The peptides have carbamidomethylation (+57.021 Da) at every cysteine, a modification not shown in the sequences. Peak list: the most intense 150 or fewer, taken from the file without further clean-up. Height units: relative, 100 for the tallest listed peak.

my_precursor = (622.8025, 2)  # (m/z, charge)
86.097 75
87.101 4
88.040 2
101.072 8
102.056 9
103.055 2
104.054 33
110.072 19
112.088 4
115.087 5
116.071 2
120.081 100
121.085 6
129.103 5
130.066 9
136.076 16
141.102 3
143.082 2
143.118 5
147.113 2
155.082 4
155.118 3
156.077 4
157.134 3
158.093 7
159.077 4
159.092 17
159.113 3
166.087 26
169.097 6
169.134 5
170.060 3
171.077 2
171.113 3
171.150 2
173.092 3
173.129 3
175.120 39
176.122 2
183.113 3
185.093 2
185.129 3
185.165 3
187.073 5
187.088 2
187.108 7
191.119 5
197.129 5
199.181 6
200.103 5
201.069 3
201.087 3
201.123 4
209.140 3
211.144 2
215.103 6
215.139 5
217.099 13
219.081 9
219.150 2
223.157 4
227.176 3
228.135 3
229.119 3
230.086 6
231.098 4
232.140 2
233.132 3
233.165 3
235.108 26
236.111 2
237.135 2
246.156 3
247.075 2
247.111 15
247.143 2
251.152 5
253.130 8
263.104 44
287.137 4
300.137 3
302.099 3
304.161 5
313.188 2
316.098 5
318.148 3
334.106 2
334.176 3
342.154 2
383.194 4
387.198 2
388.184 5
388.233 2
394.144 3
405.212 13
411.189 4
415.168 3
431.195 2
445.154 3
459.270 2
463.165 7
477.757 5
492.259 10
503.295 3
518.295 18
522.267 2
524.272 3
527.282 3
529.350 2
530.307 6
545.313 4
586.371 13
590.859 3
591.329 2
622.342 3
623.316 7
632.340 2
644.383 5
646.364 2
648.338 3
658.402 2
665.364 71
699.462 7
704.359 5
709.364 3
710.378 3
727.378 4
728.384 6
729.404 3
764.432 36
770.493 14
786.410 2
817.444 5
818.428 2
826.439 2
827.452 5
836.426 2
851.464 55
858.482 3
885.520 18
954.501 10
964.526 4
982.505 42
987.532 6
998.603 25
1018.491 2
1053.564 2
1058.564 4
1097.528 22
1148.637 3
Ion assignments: 175.120 = y1 +R | 304.161 = y2 +E | 405.212 = y3 +T | 518.295 = y4 +L | 665.364 = y5 +F | 764.432 = y6 +V | 851.464 = y7 +S | 982.505 = y8 +M | 1097.528 = y9 +D | 263.104 = b2 +FD | 394.144 = b3 +M | 158.093 = y1-NH3 | 287.137 = y2-NH3 | 387.198 = y3-H2O | 388.184 = y3-NH3 | 648.338 = y5-NH3 | 463.165 = b4-H2O | 235.108 = a2 | 159.113 = int. SV-CO | 169.097 = int. SV-H2O | 187.108 = int. SV | 197.129 = int. LT-H2O | 201.069 = int. MS-H2O | 215.139 = int. LT | 219.081 = int. MS | 219.150 = int. VF-CO | 231.098 = int. TE | 247.075 = int. DM | 247.143 = int. VF | 300.137 = int. MSV-H2O | 316.098 = int. DMS-H2O | 318.148 = int. MSV | 334.106 = int. DMS | 334.176 = int. SVF | 86.097 = imm(L/I) | 88.040 = imm(D) | 102.056 = imm(E) | 104.054 = imm(M) | 112.088 = imm(R-NH3) | 120.081 = imm(F) | 87.101 = imm(L/I) isotope | 121.085 = imm(F) isotope | 176.122 = y1 isotope | 236.111 = a2 isotope
Proposed peptides: {"FDMSVFLTER": "secure, 99%"}
Molecular formula: C56H85N13O17S
Calculated monoisotopic mass: 1243.5907 Da
Matched intensity: 57%
Bonds covered: 9 of 9
Source protein: Tyrocidine synthase 3 (tycC3, A0ABY3YY77)
Neutral mass: 1243.590 Da
Residues whose order the peaks leave open: none

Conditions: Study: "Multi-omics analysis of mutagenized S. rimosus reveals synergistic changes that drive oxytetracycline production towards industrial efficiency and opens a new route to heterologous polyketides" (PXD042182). Taxonomy: Streptomyces rimosus subsp. rimosus. Experimental condition: material: cells. enzyme=trypsin. Measured on Q Exactive HF. The peak lists were processed by MaxQuant, which moves fragments of known charge to their 1+ m/z.